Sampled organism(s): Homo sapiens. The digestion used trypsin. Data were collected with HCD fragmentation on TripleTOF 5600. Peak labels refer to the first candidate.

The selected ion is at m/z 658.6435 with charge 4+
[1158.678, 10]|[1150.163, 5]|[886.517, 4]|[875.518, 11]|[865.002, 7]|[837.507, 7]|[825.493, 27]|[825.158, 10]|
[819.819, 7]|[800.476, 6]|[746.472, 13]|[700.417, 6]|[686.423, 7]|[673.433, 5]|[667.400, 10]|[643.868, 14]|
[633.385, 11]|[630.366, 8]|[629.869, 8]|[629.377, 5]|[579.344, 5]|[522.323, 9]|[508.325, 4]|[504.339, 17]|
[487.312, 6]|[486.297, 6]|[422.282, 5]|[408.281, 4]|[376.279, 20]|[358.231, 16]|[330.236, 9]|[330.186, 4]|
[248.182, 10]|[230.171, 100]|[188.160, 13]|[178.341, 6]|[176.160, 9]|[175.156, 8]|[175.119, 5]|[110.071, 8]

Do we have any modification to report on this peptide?
Yes, it has a TMT 6/10/11-plex tag on the N-terminus, a TMT 6/10/11-plex tag on K3, a TMT 6/10/11-plex tag on K9 and a TMT 6/10/11-plex tag on K14.

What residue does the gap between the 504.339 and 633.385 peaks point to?
The separation is 129.046, consistent with glutamate (E) at residue mass 129.043.

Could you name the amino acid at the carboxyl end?
Lysine (K).

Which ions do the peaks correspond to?
| m/z | ion |
|---|---|
| 376.279 | y1 |
| 504.339 | y2 |
| 633.385 | y3 |
| 746.472 | y4 |
| 875.518 | y5 |
| 673.433 | y7++ |
| 358.231 | b1 |
| 486.297 | b2 |
| 422.282 | b3++ |
| 522.323 | b5++ |
| 579.344 | b6++ |
| 643.868 | b7++ |
| 700.417 | b8++ |
| 629.377 | b10+++ |
| 487.312 | y2-NH3 |
| 886.517 | y11-NH3++ |
| 330.236 | a1 |
| 230.171 | whole tag |

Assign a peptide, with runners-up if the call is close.
[TMT6plex]-QQK[TMT6plex]AENELK[TMT6plex]ELEQK[TMT6plex]
Posterior probability: 0.99